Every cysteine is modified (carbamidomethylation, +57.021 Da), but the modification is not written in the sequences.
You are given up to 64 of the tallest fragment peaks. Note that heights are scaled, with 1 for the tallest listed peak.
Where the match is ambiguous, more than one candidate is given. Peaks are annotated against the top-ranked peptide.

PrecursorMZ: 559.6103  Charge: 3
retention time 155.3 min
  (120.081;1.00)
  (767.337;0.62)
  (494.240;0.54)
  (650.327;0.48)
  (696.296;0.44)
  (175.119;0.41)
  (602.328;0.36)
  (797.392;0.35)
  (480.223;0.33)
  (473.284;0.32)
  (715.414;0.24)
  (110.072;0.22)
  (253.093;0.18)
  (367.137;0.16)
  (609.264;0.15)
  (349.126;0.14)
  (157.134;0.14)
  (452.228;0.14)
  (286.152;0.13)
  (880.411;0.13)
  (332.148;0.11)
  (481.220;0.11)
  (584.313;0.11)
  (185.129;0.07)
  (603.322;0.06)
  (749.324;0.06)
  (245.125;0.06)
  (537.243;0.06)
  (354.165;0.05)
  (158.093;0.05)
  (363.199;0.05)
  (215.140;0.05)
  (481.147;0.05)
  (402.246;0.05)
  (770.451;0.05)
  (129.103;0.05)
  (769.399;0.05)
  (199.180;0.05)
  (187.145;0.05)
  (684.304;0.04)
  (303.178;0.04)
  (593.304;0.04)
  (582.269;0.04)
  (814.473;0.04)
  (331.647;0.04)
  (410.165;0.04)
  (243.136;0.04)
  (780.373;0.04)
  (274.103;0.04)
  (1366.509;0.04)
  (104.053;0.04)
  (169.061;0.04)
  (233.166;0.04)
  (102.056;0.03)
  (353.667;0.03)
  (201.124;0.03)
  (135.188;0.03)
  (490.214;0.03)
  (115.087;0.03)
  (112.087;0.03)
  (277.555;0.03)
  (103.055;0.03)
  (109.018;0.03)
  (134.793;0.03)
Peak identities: y1+ +R (175.119), y3+ +TS (363.199), y4+ +M (494.240), y5+ +D (609.264), y6+ +S (696.296), y7+ +A (767.337), b2+ +HD (253.093), b3+ +N (367.137), b4+ +I (480.223), b5+ +L (593.304), b6+ +G (650.327), b7+ +F (797.392), y1-NH3+ (158.093), y2-NH3+ (245.125), y7-H2O+ (749.324), b3-H2O+ (349.126), b7-NH3+ (780.373), a4+ (452.228), a7+ (769.399), internal IA-CO (157.134), internal IA (185.129), internal ASD (274.103), imm. M (104.053), imm. H (110.072), imm. R-NH3 (112.087), imm. F (120.081)
Peptide call: HDNILGFIASDMTSR [very high, 99%]
Modified residues: none
Chemical formula: C71H113N21O24S
Protein: Activin receptor type-1-like (ACVRL1, P37023)
Location: 253-267
Taxon: Homo sapiens
Precursor neutral mass: 1675.809 Da
Residues whose order the peaks leave open: H1-D2, T13-S14

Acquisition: This sample is of Homo sapiens origin. Sample details: strain: HUVEC (primary human umbilical vein endothelial cells); material: endothelial cells; extract: cytoplasmic protein fraction; treatment: untreated control; method: Q Exactive, data-dependent acquisition, label-free. Proteolysis: trypsin. Tandem mass spectra were obtained by HCD.